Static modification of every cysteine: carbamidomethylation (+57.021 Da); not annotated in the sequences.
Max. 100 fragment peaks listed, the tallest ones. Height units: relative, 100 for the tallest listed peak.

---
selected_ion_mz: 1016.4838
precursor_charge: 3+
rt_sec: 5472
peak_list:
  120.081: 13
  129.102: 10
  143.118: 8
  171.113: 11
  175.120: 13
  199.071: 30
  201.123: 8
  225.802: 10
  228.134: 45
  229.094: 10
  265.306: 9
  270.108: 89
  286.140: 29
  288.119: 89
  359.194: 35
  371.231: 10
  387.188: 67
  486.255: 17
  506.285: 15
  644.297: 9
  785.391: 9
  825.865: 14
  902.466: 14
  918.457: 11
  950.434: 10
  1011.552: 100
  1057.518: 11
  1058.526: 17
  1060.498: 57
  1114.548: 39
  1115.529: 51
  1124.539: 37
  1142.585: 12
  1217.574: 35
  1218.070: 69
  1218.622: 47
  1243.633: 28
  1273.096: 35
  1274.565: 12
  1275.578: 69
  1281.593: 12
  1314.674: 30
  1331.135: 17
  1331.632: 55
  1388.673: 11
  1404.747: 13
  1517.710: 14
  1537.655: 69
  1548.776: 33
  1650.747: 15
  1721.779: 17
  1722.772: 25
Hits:
1) DTAVVQWQGDLLAIGATENDMARDENSK, 0.90
Mods: none | Formula: C127H203N37O48S | Theoretical neutral mass: 3046.4302 Da | Mass error: -0.2 ppm | Explained intensity: 60% | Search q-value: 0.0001 | Observed mass: 3046.430 Da
Interpreted peaks: [(129.102, "y1-H2O+"), (143.118, "internal AV-CO"), (171.113, "internal AV"), (199.071, "b2-H2O+"), (228.134, "internal VQ"), (270.108, "b3-H2O+"), (286.140, "internal GDL"), (288.119, "b3+"), (359.194, "a4+"), (371.231, "internal TAVV"), (387.188, "b4+"), (486.255, "b5+"), (825.865, "y15++"), (950.434, "y8+"), (1060.498, "y20++"), (1115.529, "y21-H2O++"), (1124.539, "y21++"), (1217.574, "y22++"), (1218.070, "y22++ iso1"), (1273.096, "y23-NH3++"), (1281.593, "y23++"), (1331.135, "y24++"), (1537.655, "y14+"), (1650.747, "y15+"), (1721.779, "y16+"), (1722.772, "y16+ iso1")]

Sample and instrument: This sample is of Solanum lycopersicum origin. The protease used was trypsin. Source instrument: Q Exactive.